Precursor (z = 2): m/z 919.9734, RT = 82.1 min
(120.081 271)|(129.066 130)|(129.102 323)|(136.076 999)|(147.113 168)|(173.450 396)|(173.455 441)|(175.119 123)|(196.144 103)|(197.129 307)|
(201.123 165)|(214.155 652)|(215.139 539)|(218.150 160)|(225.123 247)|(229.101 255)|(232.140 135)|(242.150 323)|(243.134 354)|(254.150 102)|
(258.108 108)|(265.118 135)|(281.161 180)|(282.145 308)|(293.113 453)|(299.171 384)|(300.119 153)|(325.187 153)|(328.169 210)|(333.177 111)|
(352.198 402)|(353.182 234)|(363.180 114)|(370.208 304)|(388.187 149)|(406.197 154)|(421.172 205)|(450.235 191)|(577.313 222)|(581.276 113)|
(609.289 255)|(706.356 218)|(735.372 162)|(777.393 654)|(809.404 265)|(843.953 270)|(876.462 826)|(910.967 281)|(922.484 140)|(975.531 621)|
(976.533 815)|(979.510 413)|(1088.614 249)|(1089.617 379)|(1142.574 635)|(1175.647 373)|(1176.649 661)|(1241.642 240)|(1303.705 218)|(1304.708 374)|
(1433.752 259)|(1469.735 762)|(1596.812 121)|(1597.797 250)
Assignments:
| m/z | ion |
|---|---|
| 147.113 | y(1) +K |
| 218.150 | y(2) +A |
| 333.177 | y(3) +D |
| 609.289 | y(5) +FE |
| 809.404 | y(7) +SI |
| 922.484 | y(8) +L |
| 979.510 | y(9) +G |
| 1142.574 | y(10) +Y |
| 1241.642 | y(11) +V |
| 1469.735 | y(13) +PM |
| 735.372 | y(13)(2+) |
| 1597.797 | y(15) +GA |
| 242.150 | b(2) +QI |
| 299.171 | b(3) +G |
| 370.208 | b(4) +A |
| 129.102 | y(1)-18 |
| 201.123 | y(2)-17 |
| 225.123 | b(2)-17 |
| 281.161 | b(3)-18 |
| 282.145 | b(3)-17 |
| 352.198 | b(4)-18 |
| 353.182 | b(4)-17 |
| 450.235 | b(5)-17 |
| 581.276 | b(6)-17 |
| 214.155 | a(2) |
| 910.967 | precursor-18(2+) |
| 129.066 | int. GA |
| 229.101 | int. PM |
| 328.169 | int. PMV |
| 120.081 | F immonium |
| 136.076 | Y immonium |
Sequence: QIGAPMVYGLSIFEDAK
Confidence: 99%
Modified residues: none; Elemental formula: C84H131N19O25S; Precursor error: +2.1 ppm; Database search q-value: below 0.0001; From protein: Extracellular solute-binding protein, family 1 (SMUL_2868, A0AA86ANI4); Protein's organism: Sulfurospirillum multivorans

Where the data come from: Species listed for the study: Sulfurospirillum multivorans and Sulfurospirillum cavolei NBRC 109482. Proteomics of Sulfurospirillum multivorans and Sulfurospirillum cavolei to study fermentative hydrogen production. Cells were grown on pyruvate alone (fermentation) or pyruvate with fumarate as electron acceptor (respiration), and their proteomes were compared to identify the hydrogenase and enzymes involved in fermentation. Sample conditions: material: cells; extract: crude extract, short SDS gel cleanup. The digestion used trypsin. The instrument in this experiment was Orbitrap Fusion; ions were fragmented by HCD.